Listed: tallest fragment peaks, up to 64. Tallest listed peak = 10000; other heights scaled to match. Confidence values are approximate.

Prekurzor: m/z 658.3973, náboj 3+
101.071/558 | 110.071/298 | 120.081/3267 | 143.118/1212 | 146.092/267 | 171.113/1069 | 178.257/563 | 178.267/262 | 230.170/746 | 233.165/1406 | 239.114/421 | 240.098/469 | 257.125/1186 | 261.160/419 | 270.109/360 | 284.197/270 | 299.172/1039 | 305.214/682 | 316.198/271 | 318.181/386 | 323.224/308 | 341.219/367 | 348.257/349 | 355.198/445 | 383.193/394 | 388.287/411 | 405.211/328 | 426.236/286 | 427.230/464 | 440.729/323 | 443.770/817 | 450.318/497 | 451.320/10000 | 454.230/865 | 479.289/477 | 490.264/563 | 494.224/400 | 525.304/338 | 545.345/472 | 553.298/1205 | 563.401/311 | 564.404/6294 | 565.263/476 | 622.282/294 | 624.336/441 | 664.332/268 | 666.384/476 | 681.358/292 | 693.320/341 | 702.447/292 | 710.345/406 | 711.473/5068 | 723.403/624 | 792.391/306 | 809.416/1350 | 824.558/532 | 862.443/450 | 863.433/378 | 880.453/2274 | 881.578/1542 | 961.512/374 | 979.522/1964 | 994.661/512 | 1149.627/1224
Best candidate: AVQQPDGLAVLGIFLK[TMTpro] [99%]
Mods: a TMTpro tag on K16 | Formula: C86[13C]7H154N20[15N]2O24 | Intensity explained: 78% | Bond coverage: 11 of 15 | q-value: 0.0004 | Organism: Mus musculus
Identified fragments:
* 451.320 = y1+
* 564.404 = y2+
* 711.473 = y3+
* 824.558 = y4+
* 881.578 = y5+
* 994.661 = y6+
* 171.113 = b2+
* 299.172 = b3+
* 427.230 = b4+
* 809.416 = b8+
* 880.453 = b9+
* 979.522 = b10+
* 1149.627 = b12+
* 622.282 = b6-NH3+
* 792.391 = b8-NH3+
* 862.443 = b9-H2O+
* 863.433 = b9-NH3+
* 961.512 = b10-H2O+
* 143.118 = a2+
* 233.165 = internal-IF-CO
* 257.125 = internal-QQ
* 261.160 = internal-IF
* 270.109 = internal-PDG
* 284.197 = internal-LAV
* 318.181 = internal-GIF
* 341.219 = internal-GLAV
* 383.193 = internal-PDGL
* 454.230 = internal-PDGLA
* 553.298 = internal-PDGLAV
* 101.071 = immonium Q
* 120.081 = immonium F
* 305.214 = intact tag

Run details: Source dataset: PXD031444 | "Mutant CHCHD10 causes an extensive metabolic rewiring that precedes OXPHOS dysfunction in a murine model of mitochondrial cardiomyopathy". Source species: Mus musculus. Sample conditions: material: heart. Enzyme used for proteolysis: trypsin. Setup: Orbitrap Fusion Lumos, HCD.